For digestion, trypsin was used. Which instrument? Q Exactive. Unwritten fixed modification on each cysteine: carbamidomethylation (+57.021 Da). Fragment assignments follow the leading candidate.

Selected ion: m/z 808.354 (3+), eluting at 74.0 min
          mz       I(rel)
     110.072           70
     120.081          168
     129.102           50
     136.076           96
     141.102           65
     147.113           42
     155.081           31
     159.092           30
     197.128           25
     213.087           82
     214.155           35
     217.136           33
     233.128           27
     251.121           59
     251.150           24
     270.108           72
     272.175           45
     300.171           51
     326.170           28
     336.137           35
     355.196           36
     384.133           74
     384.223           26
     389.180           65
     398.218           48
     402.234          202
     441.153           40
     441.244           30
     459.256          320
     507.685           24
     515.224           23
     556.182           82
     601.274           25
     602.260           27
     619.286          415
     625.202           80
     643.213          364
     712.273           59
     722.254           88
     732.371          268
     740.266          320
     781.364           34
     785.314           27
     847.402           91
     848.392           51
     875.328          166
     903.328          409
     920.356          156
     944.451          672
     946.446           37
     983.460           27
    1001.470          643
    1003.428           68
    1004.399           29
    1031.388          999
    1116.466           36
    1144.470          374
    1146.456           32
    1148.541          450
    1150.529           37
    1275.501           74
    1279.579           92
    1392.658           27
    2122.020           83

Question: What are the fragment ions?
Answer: 147.113: y1; 402.234: y4; 459.256: y5; 619.286: y6; 732.371: y7; 847.402: y8; 944.451: y9; 1001.470: y10; 1148.541: y11; 1279.579: y12; 1392.658: y13; 384.133: b3; 441.153: b4; 556.182: b5; 643.213: b6; 740.266: b7; 903.328: b8; 1031.388: b9; 1144.470: b10; 1275.501: b11; 129.102: y1-H2O; 384.223: y4-H2O; 441.244: y5-H2O; 601.274: y6-H2O; 602.260: y6-NH3; 983.460: y10-H2O; 625.202: b6-H2O; 722.254: b7-H2O; 507.685: b9-NH3²⁺; 712.273: a7; 155.081: internal-GP; 213.087: internal-PD; 270.108: internal-GPD; 326.170: internal-PDI; 336.137: internal-MFG; 389.180: internal-PYQ; 110.072: immonium H; 120.081: immonium F; 136.076: immonium Y

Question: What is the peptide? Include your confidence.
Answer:
#1 DMHGDSPYQIMFGPDICGPGTK - 99%

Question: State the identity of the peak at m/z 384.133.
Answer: The peak at m/z 384.133 is the ion b3, which here means the first 3 residues (DMH), charge 1+.

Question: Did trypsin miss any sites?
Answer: None were missed.

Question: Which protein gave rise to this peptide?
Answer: Calreticulin (409165, A0A7M7GLV6), residues 120 to 141.